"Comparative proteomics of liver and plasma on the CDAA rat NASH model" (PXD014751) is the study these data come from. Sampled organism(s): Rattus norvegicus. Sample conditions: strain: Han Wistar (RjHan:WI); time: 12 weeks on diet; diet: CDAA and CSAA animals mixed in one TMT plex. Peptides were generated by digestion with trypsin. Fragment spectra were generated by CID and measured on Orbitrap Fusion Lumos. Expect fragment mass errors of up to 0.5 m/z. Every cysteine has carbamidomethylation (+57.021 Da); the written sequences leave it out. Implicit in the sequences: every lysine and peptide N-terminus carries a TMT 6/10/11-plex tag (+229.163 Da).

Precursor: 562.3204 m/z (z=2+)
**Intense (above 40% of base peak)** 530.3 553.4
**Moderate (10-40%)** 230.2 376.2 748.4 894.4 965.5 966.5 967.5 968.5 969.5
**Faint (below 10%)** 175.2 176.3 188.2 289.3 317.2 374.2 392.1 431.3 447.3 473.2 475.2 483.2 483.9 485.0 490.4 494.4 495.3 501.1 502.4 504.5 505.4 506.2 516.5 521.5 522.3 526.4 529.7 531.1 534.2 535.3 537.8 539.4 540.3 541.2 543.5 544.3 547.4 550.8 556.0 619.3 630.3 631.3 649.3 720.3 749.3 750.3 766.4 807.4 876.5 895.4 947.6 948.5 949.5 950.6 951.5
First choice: SGTSGEK (confidence 90%)
PTMs: only the fixed ones | Elemental formula: C41[13C]8H84N10[15N]2O17 | Monoisotopic mass: 1122.6286 Da | Error: -2.1 ppm | From protein: Kinesin family member 13B (Kif13b, A0ABK0LK29) | Taxon: Rattus norvegicus
Interpreted peaks: {"y1 +K": 376.2, "y2 +E": 505.4, "y4 +SG": 649.3, "y5 +T": 750.3, "y6 +G": 807.4, "b1 +S": 317.2, "b2 +G": 374.2, "b3 +T": 475.2, "b5 +SG": 619.3, "b6 +E": 748.4, "a3": 447.3, "a4": 534.2, "a6": 720.3, "b4-H2O or y3-H2O": 544.3, "precursor-H2O^2+": 553.4, "y2 iso1": 506.2, "b6 iso1": 749.3}